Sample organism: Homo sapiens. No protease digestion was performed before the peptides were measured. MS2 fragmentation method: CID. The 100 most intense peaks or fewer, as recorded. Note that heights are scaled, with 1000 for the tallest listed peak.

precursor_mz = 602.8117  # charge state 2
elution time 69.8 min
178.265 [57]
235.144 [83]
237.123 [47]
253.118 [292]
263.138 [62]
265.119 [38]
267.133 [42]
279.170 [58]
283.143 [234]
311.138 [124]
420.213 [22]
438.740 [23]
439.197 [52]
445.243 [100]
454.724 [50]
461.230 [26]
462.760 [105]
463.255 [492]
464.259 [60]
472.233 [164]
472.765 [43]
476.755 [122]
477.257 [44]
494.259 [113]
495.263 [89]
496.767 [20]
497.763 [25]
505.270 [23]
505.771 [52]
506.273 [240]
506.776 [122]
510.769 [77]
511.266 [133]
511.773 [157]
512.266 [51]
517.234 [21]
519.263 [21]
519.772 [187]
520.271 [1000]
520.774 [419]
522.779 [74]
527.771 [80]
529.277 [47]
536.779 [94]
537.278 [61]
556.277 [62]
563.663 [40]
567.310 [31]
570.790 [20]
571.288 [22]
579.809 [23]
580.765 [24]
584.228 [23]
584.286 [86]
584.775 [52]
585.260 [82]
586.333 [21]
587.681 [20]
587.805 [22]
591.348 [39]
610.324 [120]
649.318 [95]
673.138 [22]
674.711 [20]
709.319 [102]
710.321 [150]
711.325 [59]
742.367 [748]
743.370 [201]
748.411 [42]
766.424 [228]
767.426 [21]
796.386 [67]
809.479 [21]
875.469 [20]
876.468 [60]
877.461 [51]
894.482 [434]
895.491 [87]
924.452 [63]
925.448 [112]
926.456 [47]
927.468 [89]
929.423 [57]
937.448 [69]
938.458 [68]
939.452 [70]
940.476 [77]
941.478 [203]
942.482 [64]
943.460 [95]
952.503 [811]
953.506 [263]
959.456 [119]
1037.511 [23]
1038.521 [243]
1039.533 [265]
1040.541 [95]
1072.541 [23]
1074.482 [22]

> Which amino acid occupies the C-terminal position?
It is phenylalanine (F).

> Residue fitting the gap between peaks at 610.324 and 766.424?
Gap of 156.100 observed, consistent with residue mass 156.101 for arginine (R).

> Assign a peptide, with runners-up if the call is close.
{"FYQRFPLSF": "99%"}

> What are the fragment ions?
y2 (253.118), a2 (283.143), b2 (311.138), b6²⁺ (420.213), y7-H2O²⁺ (438.740), b3 (439.197), y4-H2O (445.243), y4 (463.255), y4 isotope (464.259), b7²⁺ (476.755), b7²⁺ isotope (477.257), b8-H2O²⁺ (511.266), b8²⁺ (520.271), b8²⁺ isotope (520.774), y8²⁺ (529.277), y5 (610.324), b5 (742.367), b5 isotope (743.370), y6-H2O (748.411), y6 (766.424), y6 isotope (767.426), y7-H2O (876.468), y7 (894.482), y7 isotope (895.491), b7 (952.503), b7 isotope (953.506), b8 (1039.533), b8 isotope (1040.541)

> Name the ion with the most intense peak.
The ion observed at m/z 520.271 is b8²⁺. It represents the first 8 residues (FYQRFPLS), charge 2+.

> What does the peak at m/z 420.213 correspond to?
What appears at m/z 420.213 is b6²⁺, namely the first 6 residues (FYQRFP), charge 2+.

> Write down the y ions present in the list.
y2, y4, y5, y6, y7 and y8.